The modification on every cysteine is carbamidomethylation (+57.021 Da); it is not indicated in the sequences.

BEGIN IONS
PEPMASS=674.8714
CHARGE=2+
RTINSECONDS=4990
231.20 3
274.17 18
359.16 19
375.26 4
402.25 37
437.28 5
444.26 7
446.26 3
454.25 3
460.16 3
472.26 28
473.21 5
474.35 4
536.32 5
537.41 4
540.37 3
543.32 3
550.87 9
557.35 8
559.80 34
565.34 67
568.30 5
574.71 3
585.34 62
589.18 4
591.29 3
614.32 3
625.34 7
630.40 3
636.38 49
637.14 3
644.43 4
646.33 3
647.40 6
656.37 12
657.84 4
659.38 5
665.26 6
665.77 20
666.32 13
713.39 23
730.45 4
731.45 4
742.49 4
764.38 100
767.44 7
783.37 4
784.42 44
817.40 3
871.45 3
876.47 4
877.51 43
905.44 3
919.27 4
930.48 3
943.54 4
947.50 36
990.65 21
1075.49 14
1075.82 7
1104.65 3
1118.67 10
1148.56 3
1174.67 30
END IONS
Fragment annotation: b2 = 231.20, y2 = 274.17, b3 = 359.16, y3 = 402.25, a4 = 444.26, b4-H2O = 454.25, b4 = 472.26, b4 iso1 = 473.21, a5 = 557.35, y9²⁺ = 559.80, y4 = 565.34, b5-NH3 = 568.30, b5 = 585.34, y10²⁺ = 625.34, y5 = 636.38, p-H2O²⁺ = 665.77, b6 = 713.39, y6 = 764.38, b7-NH3 = 767.44, b7 = 784.42, y7 = 877.51, b8-NH3 = 930.48, b8 = 947.50, y8 = 990.65, b9 = 1075.49, y9 = 1118.67, b10 = 1174.67
Top candidate: VMQLIQAYQVR (0.99)
Modifications: none | Share of listed intensity explained: 81% | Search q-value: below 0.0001 | Protein's organism: Prymnesium parvum | Measured neutral mass: 1347.728 Da | Order not shown by the fragments: none

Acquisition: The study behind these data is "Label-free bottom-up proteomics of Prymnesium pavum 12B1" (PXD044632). Organism of origin: Prymnesium parvum. Conditions of this sample: strain: 12B1; material: lyophilized cell pellet; extract: tryptic peptides (urea/SDS lysate). Digestion enzyme: trypsin. Recorded with CID fragmentation (instrument: Orbitrap Fusion). Expect fragment mass errors of up to 0.5 m/z.